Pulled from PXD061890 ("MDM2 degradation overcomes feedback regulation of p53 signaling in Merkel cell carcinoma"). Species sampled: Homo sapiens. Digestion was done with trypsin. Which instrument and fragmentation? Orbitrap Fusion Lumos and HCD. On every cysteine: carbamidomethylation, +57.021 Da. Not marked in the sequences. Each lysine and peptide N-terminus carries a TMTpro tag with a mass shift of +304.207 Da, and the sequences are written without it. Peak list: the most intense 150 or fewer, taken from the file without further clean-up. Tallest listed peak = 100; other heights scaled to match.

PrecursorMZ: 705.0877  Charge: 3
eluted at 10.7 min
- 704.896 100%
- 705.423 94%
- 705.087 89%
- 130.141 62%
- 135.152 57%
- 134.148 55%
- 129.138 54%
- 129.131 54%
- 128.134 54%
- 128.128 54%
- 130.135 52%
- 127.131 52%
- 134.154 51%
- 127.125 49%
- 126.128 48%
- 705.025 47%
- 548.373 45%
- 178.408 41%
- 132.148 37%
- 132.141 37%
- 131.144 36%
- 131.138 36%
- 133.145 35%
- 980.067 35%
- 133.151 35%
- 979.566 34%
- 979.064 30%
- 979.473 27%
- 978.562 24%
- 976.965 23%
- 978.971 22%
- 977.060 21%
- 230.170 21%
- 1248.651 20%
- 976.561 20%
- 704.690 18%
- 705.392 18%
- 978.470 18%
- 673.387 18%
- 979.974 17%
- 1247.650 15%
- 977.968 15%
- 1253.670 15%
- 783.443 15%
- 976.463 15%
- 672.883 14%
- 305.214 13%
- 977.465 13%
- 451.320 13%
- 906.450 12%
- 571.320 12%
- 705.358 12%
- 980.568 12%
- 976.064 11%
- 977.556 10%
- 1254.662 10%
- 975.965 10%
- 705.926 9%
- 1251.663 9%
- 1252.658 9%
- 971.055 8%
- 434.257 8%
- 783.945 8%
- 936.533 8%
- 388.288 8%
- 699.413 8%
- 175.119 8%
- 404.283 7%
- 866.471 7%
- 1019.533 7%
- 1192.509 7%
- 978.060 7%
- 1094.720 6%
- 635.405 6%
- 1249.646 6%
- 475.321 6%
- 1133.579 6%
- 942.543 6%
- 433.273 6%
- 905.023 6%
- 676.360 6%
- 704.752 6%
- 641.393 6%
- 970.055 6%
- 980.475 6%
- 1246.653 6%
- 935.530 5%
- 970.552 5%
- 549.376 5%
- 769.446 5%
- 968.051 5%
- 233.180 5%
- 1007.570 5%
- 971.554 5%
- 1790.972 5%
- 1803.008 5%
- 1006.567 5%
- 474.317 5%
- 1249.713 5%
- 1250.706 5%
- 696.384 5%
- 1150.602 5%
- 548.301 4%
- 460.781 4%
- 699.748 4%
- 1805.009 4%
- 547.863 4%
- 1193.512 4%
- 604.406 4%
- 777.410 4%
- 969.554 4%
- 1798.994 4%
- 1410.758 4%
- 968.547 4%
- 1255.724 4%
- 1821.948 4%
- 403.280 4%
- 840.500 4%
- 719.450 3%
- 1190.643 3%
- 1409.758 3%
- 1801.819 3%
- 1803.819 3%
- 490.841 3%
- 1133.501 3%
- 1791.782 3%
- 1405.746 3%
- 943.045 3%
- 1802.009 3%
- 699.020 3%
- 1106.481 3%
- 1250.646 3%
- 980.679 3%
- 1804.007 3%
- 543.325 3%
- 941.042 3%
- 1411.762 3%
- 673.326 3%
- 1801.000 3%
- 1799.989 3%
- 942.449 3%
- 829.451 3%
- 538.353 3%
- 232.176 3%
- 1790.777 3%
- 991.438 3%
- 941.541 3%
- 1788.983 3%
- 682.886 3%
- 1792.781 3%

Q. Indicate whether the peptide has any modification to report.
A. No reportable modification.

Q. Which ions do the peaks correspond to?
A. reporter ion at 126.13, reporter ion at 127.13, reporter ion at 127.13, reporter ion at 128.13, reporter ion at 128.13, reporter ion at 129.13, reporter ion at 129.14, reporter ion at 130.14, reporter ion at 130.14, reporter ion at 131.14, reporter ion at 131.14, reporter ion at 132.14, reporter ion at 132.15, reporter ion at 133.15, reporter ion at 133.15, reporter ion at 134.15, reporter ion at 134.15, reporter ion at 135.15, intact tag at 305.21, b1 at 434.26, y1 at 451.32, y3++ at 490.84, y4++ at 547.86, b2 at 548.30, y2 at 548.37, y2 M+1 at 549.38, y5++ at 604.41, b3 at 676.36, precursor-NH3+++ at 699.41, precursor-NH3+++ M+1 at 699.75, precursor+++ at 705.09, precursor+++ M+1 at 705.42, y7++ at 719.45, b4 at 777.41, b8++ at 783.44, b8++ M+1 at 783.95, y9++ at 840.50, b5 at 906.45, y3 at 980.68, b6 at 1019.53, y4 at 1094.72, b7 at 1133.58

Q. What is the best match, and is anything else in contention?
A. ENQTEINKPK
Chance of being right: 0.99
Other contenders: none

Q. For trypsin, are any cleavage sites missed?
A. No, none.